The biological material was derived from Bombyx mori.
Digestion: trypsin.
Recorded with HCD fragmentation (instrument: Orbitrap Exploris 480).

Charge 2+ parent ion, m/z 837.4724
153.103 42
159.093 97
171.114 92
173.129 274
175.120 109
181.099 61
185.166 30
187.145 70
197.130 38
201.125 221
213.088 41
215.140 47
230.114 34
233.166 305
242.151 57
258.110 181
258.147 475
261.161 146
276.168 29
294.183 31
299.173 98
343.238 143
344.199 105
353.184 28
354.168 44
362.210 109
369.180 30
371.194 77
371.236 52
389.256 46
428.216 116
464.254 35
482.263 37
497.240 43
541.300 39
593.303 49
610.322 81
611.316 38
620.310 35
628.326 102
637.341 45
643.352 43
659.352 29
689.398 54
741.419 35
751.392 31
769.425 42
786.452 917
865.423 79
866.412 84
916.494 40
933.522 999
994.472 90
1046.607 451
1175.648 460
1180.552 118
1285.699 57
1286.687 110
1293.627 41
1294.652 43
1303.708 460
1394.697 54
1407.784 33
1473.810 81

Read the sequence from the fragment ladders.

With m/z 837.4724 and charge 2+, the precursor has a neutral mass of 1672.930 Da.

y series read C-terminus first; origin at water plus a proton (19.018):
y1 175.120: +156.102 = R
y2 276.168: +101.048 = T
y3 389.256: +113.088 = L/I
y(n) 689.398: +300.142 = perhaps H + Y, or N + W (order unknown)
y(n) 786.452: +97.054 = P
y(n) 933.522: +147.070 = F
y(n) 1046.607: +113.085 = L/I
y(n) 1175.648: +129.041 = E
y(n) 1303.708: +128.060 = Q
y(n) 1473.810: +170.102 = perhaps A + V, or G + L/I (order unknown)
Spacing between the final y ion and MH+: 200.13 = perhaps L/I + S, or T + V (order unknown)

b ions read from the N-terminal end; the starting point is a proton (1.007):
b2 201.125: +200.118 = perhaps L/I + S, or T + V (order unknown)
b3 258.147: +57.022 = G
b(n) 741.419: +483.272 = a gap, not read here

Given the precursor mass, the b ion at 258.147 and the y ion at 1303.708 break bonds that are 113.09 apart: L/I

What the steps support is (200.118 Da)GLQELFP(300.142 Da)LTR; they leave the rest open. Mass does not tell L from I, so L stands for either.

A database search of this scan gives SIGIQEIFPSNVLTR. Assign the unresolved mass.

SI accounts for the 200.118 gap (calc. 200.116).
SNV accounts for the 300.142 gap (calc. 300.143).
Its calculated mass is 1672.915 Da, and the precursor gives 1672.930.

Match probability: 0.99
Fragment ions: y8 933.522; y7 786.452; b3 258.147; y10 1175.648; y11 1303.708; y9 1046.607; internal IF-CO 233.166; a2 173.129; b2 201.125; internal QE 258.110; internal IF 261.161; internal GIQE 428.216; y11-NH3 1286.687; y1 175.120; internal GIQ 299.173; internal IG 171.114; b6-H2O 610.322; y13 1473.810; internal IQE 371.194; internal LT-CO 187.145; internal IQ 242.151; y6 689.398; internal LT 215.140; y3 389.256; y11-H2O++ 643.352; y7-NH3 769.425; y8-NH3 916.494; internal LT-H2O 197.130; b5-NH3 482.263; b7 741.419; internal QE-CO 230.114; y2 276.168; internal IQE-H2O 353.184